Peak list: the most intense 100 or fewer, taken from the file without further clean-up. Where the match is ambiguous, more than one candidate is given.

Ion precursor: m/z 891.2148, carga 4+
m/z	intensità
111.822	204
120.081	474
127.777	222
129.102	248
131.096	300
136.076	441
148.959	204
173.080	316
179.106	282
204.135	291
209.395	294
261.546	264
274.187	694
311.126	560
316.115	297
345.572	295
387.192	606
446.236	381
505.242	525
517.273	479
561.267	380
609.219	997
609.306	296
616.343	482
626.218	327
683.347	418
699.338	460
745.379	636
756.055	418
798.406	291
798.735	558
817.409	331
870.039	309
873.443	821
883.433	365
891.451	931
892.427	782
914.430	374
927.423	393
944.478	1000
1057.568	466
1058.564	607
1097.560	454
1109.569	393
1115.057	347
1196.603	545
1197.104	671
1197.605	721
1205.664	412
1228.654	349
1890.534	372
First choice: no confident match

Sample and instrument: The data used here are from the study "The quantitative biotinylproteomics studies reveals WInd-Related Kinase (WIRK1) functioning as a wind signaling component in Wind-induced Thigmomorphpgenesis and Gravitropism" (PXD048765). Sample: Arabidopsis thaliana. Arabidopsis transgenic plants expressing TurboID alone or fused to MKK1 or MKK2 were grown with biotin and estradiol, given a short wind treatment, and analysed by proximity-labeling biotinylproteomics with 15N/14N metabolic labeling. The aim was to find proteins near MKK1 and MKK2 in wind force signaling. Aerial tissue urea extraction, streptavidin enrichment of biotinylproteins, SDS-PAGE in-gel trypsin digestion, streptavidin enrichment of biotinylpeptides, C18 nanoLC, Orbitrap Fusion Lumos, HCD, data-dependent acquisition. Instrument: Orbitrap Fusion Lumos.